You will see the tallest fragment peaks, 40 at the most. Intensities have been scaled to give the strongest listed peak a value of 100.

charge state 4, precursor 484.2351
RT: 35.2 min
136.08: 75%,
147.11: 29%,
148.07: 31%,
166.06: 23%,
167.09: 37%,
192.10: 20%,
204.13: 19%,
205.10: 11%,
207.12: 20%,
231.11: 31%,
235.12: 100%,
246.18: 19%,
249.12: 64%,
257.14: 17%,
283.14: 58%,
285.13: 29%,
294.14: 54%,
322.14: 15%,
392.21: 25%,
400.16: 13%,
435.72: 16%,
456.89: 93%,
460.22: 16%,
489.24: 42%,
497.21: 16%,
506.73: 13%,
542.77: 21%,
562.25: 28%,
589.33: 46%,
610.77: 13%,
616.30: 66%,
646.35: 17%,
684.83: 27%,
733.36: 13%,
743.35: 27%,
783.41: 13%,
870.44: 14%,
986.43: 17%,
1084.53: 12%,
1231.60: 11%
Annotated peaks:
235.12: PH internal
456.89: y13+++
136.08: Y immonium
616.30: y12++
294.14: a2
589.33: y6
489.24: y14+++
285.13: HF internal
684.83: y13++
392.21: y8++
542.77: y11++
207.12: PH-CO internal
204.13: y2
257.14: HF-CO internal
646.35: y7
435.72: y9++
497.21: PHFD internal
322.14: b2
870.44: y9
783.41: y8
733.36: y14++
400.16: HFD internal
1084.53: y11
1231.60: y12
Proposed peptide: (cam)-TYFPHFDVSHGSAQVKG
Match probability: 65%
Next best: none found

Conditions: The protease used was trypsin. Fragmentation = HCD.